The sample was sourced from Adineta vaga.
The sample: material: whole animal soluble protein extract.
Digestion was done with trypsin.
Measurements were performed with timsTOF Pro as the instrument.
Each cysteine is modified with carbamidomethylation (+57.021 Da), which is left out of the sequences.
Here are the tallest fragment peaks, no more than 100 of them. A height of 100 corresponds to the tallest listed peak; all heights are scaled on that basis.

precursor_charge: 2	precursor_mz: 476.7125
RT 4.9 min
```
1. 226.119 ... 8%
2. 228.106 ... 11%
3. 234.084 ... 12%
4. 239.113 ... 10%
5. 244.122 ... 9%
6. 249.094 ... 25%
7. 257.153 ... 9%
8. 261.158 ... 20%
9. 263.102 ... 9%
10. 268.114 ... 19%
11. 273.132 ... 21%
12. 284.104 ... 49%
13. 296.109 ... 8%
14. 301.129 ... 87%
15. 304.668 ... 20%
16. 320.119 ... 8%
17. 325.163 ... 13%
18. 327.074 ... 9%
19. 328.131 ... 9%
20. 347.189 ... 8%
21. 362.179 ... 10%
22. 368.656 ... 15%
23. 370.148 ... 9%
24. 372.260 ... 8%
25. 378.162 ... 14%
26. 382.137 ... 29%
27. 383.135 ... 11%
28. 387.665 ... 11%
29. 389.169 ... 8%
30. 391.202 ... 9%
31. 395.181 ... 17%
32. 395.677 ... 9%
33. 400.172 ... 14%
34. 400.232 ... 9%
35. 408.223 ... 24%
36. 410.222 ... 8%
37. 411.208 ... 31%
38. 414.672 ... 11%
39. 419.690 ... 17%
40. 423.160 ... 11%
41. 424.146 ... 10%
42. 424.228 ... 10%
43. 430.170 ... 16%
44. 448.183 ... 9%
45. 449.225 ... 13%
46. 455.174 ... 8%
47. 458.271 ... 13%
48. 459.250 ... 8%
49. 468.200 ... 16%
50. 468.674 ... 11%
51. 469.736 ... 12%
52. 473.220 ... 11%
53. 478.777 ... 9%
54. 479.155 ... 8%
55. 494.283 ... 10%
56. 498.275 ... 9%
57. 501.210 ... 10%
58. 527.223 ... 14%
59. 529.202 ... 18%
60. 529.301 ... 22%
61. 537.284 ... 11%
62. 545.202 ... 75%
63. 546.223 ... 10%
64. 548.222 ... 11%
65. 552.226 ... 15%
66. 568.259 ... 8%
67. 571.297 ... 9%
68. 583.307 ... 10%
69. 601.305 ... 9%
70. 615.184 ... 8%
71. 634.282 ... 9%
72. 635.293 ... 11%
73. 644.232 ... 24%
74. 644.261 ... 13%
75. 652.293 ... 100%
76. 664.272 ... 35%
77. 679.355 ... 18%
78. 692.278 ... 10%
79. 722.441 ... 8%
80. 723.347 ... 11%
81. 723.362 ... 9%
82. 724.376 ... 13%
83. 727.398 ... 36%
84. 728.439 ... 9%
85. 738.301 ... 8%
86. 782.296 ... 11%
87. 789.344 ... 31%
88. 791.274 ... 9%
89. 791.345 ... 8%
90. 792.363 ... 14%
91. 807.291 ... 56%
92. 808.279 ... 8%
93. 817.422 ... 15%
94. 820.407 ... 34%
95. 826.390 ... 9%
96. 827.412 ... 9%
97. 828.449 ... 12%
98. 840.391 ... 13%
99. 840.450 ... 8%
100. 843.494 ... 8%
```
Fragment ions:
- 261.16: y2
- 408.22: y3
- 652.29: y5
- 789.34: y6
- 395.18: y6++
- 301.13: b2
- 430.17: b3
- 545.20: b4
- 692.28: b5
- 391.20: y3-NH3
- 634.28: y5-H2O
- 273.13: a2
- 664.27: a5
- 468.20: precursor-NH3++
- 382.14: internal HED
- 529.20: internal HEDF
Possible identities:
* YHEDFNK (highly likely, 90%)
Modifications: none
Molecular formula: C43H57N11O14
Theoretical neutral mass: 951.4086 Da
Backbone bonds with an ion: 5 of 6
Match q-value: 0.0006
Order not shown by the fragments: N6-K7